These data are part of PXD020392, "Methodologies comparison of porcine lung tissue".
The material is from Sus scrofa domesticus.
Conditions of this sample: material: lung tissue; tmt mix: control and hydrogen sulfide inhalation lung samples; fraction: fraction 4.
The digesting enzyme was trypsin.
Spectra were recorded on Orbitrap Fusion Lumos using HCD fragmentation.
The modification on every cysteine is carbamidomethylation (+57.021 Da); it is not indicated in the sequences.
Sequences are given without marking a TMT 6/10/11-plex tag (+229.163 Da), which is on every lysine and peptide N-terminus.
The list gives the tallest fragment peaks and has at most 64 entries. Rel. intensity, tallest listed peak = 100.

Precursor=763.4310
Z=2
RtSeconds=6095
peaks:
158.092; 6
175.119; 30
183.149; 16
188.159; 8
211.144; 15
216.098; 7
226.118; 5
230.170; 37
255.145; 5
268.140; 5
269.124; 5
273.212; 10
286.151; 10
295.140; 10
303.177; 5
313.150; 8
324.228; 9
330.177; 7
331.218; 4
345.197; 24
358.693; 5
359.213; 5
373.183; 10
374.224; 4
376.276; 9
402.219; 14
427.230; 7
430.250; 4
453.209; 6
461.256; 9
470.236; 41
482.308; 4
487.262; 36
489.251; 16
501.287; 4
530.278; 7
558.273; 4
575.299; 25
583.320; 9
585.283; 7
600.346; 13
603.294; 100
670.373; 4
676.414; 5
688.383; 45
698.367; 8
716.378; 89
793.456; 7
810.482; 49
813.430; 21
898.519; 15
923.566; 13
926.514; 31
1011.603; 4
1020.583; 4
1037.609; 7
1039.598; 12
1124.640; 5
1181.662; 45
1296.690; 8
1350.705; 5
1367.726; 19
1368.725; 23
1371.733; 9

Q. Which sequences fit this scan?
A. DGSNLPILPSQR
Estimated probability: 0.99

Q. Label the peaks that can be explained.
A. 158.092: y1-NH3+; 175.119: y1+; 183.149: internal-LP-CO; 211.144: internal-LP; 216.098: internal-SQ; 230.170: cleaved tag; 286.151: y2-NH3+; 295.140: internal-PSQ-H2O; 303.177: y2+; 313.150: internal-PSQ; 324.228: internal-LPI; 345.197: b1+; 373.183: y3-NH3+; 374.224: a2+; 402.219: b2+; 461.256: a3+; 470.236: y4-NH3+; 487.262: y4+; 489.251: b3+; 575.299: a4+; 583.320: y5-NH3+; 585.283: b4-H2O+; 600.346: y5+; 603.294: b4+; 688.383: a5+; 698.367: b5-H2O+; 716.378: b5+; 793.456: y7-NH3+; 810.482: y7+; 813.430: b6+; 898.519: a7+; 923.566: y8+; 926.514: b7+; 1011.603: a8+; 1020.583: y9-NH3+; 1037.609: y9+; 1039.598: b8+; 1124.640: y10+; 1181.662: y11+

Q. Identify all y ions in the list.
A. y1, y2, y4, y5, y7, y8, y9, y10 and y11.

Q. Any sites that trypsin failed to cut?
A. Missed sites: 0.

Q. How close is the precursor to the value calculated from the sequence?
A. That is an error of +0.8 ppm, since the calculated m/z is 763.4304.